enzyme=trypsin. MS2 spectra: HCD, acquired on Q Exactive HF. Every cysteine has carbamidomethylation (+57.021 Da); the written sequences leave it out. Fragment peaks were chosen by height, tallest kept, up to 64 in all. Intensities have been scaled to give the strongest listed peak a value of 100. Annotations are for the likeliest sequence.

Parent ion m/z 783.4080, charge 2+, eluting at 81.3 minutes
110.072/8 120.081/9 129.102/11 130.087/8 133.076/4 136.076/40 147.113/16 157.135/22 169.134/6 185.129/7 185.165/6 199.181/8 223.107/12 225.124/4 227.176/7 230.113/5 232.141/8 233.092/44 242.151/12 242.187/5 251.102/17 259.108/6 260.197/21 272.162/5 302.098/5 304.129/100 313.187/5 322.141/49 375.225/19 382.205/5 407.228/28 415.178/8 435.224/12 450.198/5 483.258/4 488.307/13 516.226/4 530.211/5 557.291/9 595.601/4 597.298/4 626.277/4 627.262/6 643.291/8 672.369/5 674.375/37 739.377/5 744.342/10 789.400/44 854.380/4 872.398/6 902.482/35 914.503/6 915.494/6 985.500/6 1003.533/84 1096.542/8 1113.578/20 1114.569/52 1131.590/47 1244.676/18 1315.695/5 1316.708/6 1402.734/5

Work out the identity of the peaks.
y1 +K	147.11
y2 +L	260.20
y3 +D	375.23
y4 +I	488.31
y6 +GE	674.38
y7 +D	789.40
y8 +L	902.48
y9 +T	1003.53
y10 +Q	1131.59
y11 +I	1244.68
y12 +A	1315.70
y13 +S	1402.73
b2 +YS	251.10
b3 +A	322.14
b4 +I	435.22
y1-18	129.10
y1-17	130.09
y2-18	242.19
y10-18	1113.58
y10-17	1114.57
y10-18(2+)	557.29
b2-18	233.09
b3-18	304.13
a2	223.11
a4	407.23
AI-28 internal	157.14
AI internal	185.13
QT internal	230.11
IQ internal	242.15
SAI internal	272.16
DGE internal	302.10
AIQ internal	313.19
immonium Y	136.08
y12 isotope	1316.71

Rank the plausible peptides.
* YSAIQTLDGEIDLK - 0.99